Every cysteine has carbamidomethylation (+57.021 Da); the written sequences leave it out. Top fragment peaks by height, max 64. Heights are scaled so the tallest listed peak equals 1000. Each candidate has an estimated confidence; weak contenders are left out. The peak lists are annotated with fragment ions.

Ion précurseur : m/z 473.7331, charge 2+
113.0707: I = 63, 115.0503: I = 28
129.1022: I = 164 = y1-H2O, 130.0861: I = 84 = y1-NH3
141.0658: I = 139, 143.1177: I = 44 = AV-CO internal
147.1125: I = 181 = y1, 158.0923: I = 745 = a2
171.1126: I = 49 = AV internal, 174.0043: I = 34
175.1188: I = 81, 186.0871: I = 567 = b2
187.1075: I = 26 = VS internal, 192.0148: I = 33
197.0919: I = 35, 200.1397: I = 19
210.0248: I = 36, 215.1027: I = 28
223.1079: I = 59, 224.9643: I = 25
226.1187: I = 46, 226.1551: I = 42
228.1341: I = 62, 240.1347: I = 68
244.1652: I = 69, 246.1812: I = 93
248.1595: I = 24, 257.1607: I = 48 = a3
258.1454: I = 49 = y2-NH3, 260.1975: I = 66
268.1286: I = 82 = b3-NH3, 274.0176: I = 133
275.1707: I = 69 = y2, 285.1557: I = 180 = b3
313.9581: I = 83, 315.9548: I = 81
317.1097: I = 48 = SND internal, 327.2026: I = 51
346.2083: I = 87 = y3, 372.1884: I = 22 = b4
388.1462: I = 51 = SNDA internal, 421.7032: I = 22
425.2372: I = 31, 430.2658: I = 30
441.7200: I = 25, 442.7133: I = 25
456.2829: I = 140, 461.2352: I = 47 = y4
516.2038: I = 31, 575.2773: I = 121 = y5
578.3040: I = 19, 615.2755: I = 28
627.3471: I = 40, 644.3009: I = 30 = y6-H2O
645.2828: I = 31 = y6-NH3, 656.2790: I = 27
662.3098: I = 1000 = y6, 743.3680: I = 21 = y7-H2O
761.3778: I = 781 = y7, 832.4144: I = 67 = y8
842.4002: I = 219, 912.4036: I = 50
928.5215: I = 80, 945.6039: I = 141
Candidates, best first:
1. NAVSNDAQK: secure, 99%
Elemental formula: C37H63N13O16
Calculated monoisotopic mass: 945.4516 Da
Mass error: +0.1 ppm
Share of listed intensity explained: 67%
From protein: Protein SAD1/UNC-84 domain protein 1 (LOC107825682, A0A1S4D452)
Residues: 315-323
Neutral mass: 945.452 Da
Residues the ladder does not order: none

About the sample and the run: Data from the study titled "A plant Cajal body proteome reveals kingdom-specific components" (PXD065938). The sample analysed here came from Nicotiana benthamiana. Conditions of this sample: material: leaf nuclear fractions and isolated Cajal bodies; extract: fluorescence-activated sorted nuclei and particles, crosslink reversed; method: label-free, Orbitrap Exploris 480, top20 HCD; pooled peak list. The proteins were cleaved with trypsin. The peak lists were processed by MaxQuant, which moves fragments of known charge to their 1+ m/z.